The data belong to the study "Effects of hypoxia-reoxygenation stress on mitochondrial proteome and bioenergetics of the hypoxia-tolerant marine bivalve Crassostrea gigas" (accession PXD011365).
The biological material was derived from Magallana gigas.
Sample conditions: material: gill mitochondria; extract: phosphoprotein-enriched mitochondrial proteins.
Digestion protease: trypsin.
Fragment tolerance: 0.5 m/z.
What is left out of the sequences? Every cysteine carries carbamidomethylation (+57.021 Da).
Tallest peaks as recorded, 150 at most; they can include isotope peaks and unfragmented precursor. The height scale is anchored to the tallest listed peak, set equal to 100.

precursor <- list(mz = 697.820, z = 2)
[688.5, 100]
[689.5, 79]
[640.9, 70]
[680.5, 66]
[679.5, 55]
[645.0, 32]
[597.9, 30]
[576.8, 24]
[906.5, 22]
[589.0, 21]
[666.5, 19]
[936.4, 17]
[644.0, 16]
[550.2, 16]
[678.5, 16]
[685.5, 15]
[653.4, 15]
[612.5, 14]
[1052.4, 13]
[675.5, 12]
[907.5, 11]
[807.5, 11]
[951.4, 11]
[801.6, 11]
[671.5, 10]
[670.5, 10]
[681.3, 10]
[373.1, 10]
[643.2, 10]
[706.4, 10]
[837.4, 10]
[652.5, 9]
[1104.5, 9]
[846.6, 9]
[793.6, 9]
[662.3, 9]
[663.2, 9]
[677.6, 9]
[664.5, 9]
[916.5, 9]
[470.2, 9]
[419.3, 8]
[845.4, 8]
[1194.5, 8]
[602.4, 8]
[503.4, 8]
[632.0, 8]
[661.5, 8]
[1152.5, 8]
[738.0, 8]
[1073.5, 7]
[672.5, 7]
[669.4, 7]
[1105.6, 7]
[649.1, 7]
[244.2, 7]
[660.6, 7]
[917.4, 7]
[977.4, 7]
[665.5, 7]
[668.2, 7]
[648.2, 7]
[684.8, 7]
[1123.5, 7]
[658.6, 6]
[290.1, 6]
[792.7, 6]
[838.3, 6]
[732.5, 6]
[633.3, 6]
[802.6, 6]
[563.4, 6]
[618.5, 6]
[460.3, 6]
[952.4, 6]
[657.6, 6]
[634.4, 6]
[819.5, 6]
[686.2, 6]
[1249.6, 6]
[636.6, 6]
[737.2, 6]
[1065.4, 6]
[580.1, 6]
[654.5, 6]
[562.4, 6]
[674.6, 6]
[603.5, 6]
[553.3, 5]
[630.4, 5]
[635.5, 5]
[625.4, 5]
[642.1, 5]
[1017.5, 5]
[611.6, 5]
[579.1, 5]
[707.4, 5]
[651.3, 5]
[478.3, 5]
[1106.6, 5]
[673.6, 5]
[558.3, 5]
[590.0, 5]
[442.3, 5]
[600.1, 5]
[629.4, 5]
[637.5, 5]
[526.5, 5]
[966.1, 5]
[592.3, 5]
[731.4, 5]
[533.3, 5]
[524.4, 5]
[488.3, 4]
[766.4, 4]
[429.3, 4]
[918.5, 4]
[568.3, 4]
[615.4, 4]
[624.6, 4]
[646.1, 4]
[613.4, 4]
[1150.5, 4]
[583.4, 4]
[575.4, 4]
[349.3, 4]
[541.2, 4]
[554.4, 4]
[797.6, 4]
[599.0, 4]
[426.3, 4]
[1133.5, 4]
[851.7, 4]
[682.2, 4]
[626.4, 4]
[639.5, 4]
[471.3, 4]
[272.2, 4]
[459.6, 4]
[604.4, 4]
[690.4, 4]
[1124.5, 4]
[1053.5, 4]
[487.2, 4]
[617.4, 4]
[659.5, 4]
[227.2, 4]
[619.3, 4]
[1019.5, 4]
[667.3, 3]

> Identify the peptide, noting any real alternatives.
TVAATNMNNESSR
Confidence: almost certain

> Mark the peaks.
688.5 [p-H2O²⁺], 597.9 [y11²⁺], 1052.4 [y9], 951.4 [y8], 706.4 [y6], 837.4 [y7], 419.3 [y7²⁺], 1194.5 [y11], 1123.5 [y10], 838.3 [y7 13C], 952.4 [y8 13C], 707.4 [y6 13C], 478.3 [y4], 558.3 [b6], 592.3 [y5], 349.3 [y3], 541.2 [b6-NH3], 1133.5 [b11], 272.2 [b3], 1124.5 [y10 13C], 1053.5 [y9 13C]

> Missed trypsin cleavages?
No missed cleavages.